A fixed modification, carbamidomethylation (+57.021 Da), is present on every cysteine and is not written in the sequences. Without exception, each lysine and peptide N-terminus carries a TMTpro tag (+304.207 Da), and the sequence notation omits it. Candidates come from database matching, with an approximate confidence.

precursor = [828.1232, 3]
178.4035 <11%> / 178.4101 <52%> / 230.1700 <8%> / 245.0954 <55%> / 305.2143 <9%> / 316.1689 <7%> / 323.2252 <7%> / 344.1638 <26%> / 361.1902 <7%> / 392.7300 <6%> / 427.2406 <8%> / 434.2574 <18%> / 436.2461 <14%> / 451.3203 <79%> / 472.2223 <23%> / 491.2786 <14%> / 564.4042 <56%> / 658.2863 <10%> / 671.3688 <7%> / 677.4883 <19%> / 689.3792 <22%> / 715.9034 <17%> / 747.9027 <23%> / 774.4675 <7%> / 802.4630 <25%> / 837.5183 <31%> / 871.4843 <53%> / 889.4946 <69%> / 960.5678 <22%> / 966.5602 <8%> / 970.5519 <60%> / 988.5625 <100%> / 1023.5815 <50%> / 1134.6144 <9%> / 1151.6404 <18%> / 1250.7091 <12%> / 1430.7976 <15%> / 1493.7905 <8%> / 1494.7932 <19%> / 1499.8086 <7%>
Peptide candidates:
#1 EGPTLSVPM(+15.99)VQGECLLK (99%)
Monoisotopic mass: 2481.3468 Da; From protein: Zinc phosphodiesterase ELAC protein 2 (ELAC2, Q9BQ52); Position in protein: 408-424; Species: Homo sapiens; Order taken from the database: P3-T4, P8-M9
Peak annotations: 451.3203 is y1; 564.4042 is y2; 677.4883 is y3; 837.5183 is y4; 966.5602 is y5; 1023.5815 is y6; 1151.6404 is y7; 1250.7091 is y8; 1494.7932 is y10; 747.9027 is y10++; 434.2574 is b1; 491.2786 is b2; 689.3792 is b4; 802.4630 is b5; 889.4946 is b6; 988.5625 is b7; 1134.6144 is y7-NH3; 1430.7976 is y10-CH4SO; 715.9034 is y10-CH4SO++; 671.3688 is b4-H2O; 871.4843 is b6-H2O; 970.5519 is b7-H2O; 774.4675 is a5; 960.5678 is a7; 245.0954 is PM(+15.99) internal; 344.1638 is VPM(+15.99) internal; 472.2223 is PM(+15.99)VQ internal; 658.2863 is PM(+15.99)VQGE internal; 305.2143 is whole tag

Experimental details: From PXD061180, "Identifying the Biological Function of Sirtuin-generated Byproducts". The origin of the sample is Homo sapiens. The sample: strain: HCT116; material: cell lysate; extract: soluble fraction after 48-58 °C heat gradient; multiplexed treatments: water control, O-acetyl-ADP-ribose, ADP-ribose, nicotinamide, NAD, AMP (1 mM each). Digestion was done with trypsin. Which instrument and fragmentation? Orbitrap Fusion Lumos and HCD.